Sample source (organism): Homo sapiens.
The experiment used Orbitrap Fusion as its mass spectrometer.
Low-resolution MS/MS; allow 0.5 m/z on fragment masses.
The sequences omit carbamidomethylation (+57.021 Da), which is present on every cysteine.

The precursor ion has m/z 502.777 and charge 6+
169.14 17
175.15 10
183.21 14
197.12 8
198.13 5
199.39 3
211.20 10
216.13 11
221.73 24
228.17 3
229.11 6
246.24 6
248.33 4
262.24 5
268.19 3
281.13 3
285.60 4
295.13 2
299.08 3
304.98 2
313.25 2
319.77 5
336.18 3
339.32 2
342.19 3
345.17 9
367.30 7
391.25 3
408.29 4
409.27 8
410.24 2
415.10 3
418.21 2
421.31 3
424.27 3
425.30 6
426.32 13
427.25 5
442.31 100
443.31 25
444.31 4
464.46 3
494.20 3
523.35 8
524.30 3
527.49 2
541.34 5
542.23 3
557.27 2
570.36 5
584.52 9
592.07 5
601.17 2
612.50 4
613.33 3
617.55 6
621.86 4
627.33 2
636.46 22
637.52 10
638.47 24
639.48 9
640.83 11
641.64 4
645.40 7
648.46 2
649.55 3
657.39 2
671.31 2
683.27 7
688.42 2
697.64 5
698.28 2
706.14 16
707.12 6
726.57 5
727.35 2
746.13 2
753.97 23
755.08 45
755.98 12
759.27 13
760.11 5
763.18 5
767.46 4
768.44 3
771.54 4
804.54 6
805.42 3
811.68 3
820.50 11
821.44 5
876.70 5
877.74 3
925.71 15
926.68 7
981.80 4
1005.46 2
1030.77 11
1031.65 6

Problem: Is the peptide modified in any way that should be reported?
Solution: Yes. To be listed: phosphorylation on S10.

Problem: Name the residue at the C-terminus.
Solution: Arginine [R].

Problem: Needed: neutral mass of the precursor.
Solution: Subtract 1.00728 from the m/z and multiply the result by 6: 3010.618 Da.

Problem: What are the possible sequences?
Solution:
  SKPIPIMPAS[+79.9663]PQKGHAVNLLDVPVPVAR	high

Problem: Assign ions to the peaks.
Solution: 442.31 is y4 | 443.31 is y4 13C | 221.73 is y4++ | 638.47 is y6 | 636.46 is b6 | 426.32 is b4 | 759.27 is b21+++ | 216.13 is b2 | 637.52 is b6 13C | 175.15 is y1 | 639.48 is y6 13C | 345.17 is y3 | 409.27 is b4-NH3 | 425.30 is y4-NH3 | 246.24 is y2 | 541.34 is y5 | 427.25 is b4 13C | 408.29 is b4-H2O | 767.46 is b7 | 313.25 is b3 | 410.24 is b4-NH3 13C